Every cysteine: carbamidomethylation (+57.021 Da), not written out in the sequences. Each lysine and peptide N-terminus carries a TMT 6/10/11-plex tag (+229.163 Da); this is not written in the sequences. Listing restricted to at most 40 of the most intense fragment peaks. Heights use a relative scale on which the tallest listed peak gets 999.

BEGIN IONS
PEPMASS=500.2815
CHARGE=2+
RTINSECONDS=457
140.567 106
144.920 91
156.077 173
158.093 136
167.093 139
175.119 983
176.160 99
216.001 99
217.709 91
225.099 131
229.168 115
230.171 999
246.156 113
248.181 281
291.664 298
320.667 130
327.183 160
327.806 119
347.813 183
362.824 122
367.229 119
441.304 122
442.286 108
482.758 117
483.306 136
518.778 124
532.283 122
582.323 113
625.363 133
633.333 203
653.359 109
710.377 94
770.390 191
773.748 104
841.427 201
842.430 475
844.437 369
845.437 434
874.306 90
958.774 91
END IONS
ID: HTNATAR - almost certain
Chemical formula: C38[13C]4H71N14[15N]O13
Monoisotopic mass: 998.5460 Da
Explained intensity: 40%
Backbone bonds with an ion: 6 of 6
Protein: Actin-related protein 2/3 complex subunit 2 (Arpc2, Q9CVB6)
Position in protein: 231-237
Taxon: Mus musculus
Precursor neutral mass: 998.548 Da
Stretches of unproven order: none
Matched peaks: whole tag = 230.171; y1 = 175.119; y6 = 633.333; b4^2+ = 327.183; y1-NH3 = 158.093; a4 = 625.363; y5 = 532.283; b1 = 367.229; y2 = 246.156; b3 = 582.323; b4 = 653.359

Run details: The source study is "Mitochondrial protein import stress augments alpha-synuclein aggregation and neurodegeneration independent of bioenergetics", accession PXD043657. Derived from Mus musculus. Conditions of this sample: material: spinal cord, Triton X-100 insoluble fraction; extract: 0.5% Triton X-100 insoluble fraction. The proteins were cleaved with trypsin. These spectra were measured on Orbitrap Fusion Lumos.